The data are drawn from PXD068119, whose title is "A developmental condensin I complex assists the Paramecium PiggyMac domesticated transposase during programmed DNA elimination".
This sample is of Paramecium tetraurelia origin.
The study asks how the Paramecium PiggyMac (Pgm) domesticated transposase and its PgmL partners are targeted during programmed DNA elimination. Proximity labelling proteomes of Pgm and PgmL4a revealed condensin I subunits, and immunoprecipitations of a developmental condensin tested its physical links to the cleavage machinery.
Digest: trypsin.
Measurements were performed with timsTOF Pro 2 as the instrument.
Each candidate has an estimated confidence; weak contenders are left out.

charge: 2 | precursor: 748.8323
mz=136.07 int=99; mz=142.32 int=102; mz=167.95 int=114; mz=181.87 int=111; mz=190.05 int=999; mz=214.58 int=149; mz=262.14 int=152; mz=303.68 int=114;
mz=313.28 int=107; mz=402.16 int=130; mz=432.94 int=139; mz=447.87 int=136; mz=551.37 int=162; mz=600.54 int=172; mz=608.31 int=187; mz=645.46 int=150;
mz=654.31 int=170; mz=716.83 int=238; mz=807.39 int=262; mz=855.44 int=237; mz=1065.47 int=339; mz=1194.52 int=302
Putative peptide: (+42.01)-M(+15.99)IEEEYRPEDK
Certainty: high
Could also be: none in contention
Modifications: acetylation on the N-terminus and oxidation on M1; Molecular formula: C63H97N15O25S; Theoretical neutral mass: 1495.6501 Da; Matched intensity: 56%; Bonds covered: 5 of 10; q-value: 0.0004; Neutral mass: 1495.650 Da; Stretches of unproven order: Y6-E9, D10-K11
Ion assignments:
mz,ion
262.14,y2
807.39,y6
1065.47,y8
1194.52,y9
654.31,y10++
190.05,b1
716.83,parent-CH4SO++
136.07,imm(Y)